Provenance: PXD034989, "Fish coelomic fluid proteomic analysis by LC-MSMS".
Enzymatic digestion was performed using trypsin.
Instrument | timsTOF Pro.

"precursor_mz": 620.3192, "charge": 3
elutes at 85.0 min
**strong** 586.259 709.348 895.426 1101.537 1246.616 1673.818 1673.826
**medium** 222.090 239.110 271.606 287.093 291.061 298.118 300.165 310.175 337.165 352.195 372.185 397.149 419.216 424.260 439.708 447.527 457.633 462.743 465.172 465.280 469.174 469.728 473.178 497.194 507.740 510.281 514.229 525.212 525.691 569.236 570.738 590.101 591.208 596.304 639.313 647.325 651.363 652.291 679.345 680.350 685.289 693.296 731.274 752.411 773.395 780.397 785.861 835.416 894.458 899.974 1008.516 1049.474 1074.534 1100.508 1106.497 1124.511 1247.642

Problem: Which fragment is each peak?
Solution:
310.175 y2
352.195 int. ITH
439.708 y8-NH3(2+)
465.280 int. ITHI
680.350 y12(2+)
709.348 y7
773.395 y13(2+)
894.458 y15(2+)
895.426 y8
1008.516 y9
1246.616 y11

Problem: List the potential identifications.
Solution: ALEWITHIWGGGDIYK, 0.99

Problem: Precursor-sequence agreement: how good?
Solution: The calculated m/z equals 620.3211; accordingly, the error equals -3.0 ppm.

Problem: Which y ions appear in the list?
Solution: y2, y7, y8, y9, y11, y12, y13 and y15.

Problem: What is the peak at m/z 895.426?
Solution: The identity of the m/z 895.426 peak is y8: the last 8 residues (WGGGDIYK), charge 1+.